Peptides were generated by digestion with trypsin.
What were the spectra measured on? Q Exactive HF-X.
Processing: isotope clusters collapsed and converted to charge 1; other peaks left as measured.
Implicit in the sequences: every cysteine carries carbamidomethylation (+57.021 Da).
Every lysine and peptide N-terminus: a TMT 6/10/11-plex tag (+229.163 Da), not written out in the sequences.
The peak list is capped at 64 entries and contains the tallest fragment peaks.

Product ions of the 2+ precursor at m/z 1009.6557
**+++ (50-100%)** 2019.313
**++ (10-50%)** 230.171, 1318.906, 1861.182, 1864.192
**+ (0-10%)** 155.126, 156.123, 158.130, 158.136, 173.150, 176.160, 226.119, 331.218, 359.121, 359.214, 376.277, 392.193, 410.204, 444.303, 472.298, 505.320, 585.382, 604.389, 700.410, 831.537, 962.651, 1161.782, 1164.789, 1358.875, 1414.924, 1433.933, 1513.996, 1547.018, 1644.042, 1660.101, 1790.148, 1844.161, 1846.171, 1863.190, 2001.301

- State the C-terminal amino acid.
  It is lysine (K).

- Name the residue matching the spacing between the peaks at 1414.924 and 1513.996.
  A residue mass of 99.068, that of valine (V), matches the observed gap of 99.072.

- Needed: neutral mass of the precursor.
  It comes to 2017.297 Da, via (m/z − 1.00728) × 2.

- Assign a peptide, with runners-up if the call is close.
  EILDKKVEK (confidence 99%)

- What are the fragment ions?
  * 230.171 = cleaved tag
* 331.218 = a1
* 359.214 = b1
* 376.277 = y1
* 444.303 = a2
* 472.298 = b2
* 505.320 = y2
* 585.382 = b3
* 604.389 = y3
* 700.410 = b4
* 1318.906 = y5
* 1414.924 = b6
* 1433.933 = y6
* 1513.996 = b7
* 1547.018 = y7
* 1660.101 = y8